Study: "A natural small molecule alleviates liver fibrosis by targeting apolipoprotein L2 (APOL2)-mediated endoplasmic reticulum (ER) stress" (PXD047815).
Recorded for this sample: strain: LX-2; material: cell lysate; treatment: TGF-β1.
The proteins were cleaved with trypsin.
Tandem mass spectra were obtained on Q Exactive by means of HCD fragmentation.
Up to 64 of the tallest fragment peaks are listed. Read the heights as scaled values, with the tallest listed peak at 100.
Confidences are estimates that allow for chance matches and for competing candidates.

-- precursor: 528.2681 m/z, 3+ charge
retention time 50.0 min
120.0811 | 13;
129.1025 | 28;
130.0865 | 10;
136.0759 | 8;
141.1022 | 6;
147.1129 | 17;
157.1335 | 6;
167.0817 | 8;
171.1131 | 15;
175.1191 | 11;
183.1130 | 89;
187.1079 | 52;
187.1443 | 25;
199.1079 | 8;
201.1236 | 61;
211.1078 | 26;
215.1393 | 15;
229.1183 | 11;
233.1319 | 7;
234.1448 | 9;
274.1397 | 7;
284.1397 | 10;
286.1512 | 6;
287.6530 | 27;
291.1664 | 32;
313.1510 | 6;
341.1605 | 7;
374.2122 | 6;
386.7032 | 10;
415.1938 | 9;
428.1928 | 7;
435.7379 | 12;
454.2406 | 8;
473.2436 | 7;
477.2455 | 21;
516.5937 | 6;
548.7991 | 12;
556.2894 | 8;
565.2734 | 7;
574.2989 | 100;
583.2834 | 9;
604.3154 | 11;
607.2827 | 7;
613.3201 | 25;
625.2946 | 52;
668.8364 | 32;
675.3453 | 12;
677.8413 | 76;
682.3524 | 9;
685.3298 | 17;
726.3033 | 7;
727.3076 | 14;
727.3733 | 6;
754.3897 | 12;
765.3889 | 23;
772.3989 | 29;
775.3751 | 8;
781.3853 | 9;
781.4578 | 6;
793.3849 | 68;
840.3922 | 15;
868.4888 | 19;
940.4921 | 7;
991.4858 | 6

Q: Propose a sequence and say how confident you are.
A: EVEERPAPTPWGSK
Match probability: 99%

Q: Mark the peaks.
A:
m/z 129.1025: y1-H2O
m/z 130.0865: y1-NH3
m/z 147.1129: y1
m/z 171.1131: internal PT-CO
m/z 199.1079: internal PT
m/z 201.1236: a2
m/z 211.1078: b2-H2O
m/z 229.1183: b2
m/z 234.1448: y2
m/z 274.1397: y3-NH3
m/z 284.1397: internal PW
m/z 286.1512: internal ER
m/z 287.6530: y5++
m/z 291.1664: y3
m/z 313.1510: b5-H2O++
m/z 341.1605: internal PWG
m/z 386.7032: y7++
m/z 415.1938: internal EER
m/z 428.1928: internal PWGS
m/z 454.2406: internal ERPA
m/z 477.2455: y4
m/z 548.7991: y10++
m/z 556.2894: y5-H2O
m/z 574.2989: y5
m/z 604.3154: y11-H2O++
m/z 613.3201: y11++
m/z 625.2946: b5-H2O
m/z 668.8364: y12-H2O++
m/z 675.3453: y6
m/z 677.8413: y12++
m/z 727.3733: y13++
m/z 754.3897: y7-H2O
m/z 772.3989: y7
m/z 793.3849: b7-H2O
m/z 940.4921: y9
m/z 991.4858: b9-H2O

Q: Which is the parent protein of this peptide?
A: Actin-related protein 2/3 complex subunit 1B (ARPC1B, O15143), residues 175 to 188.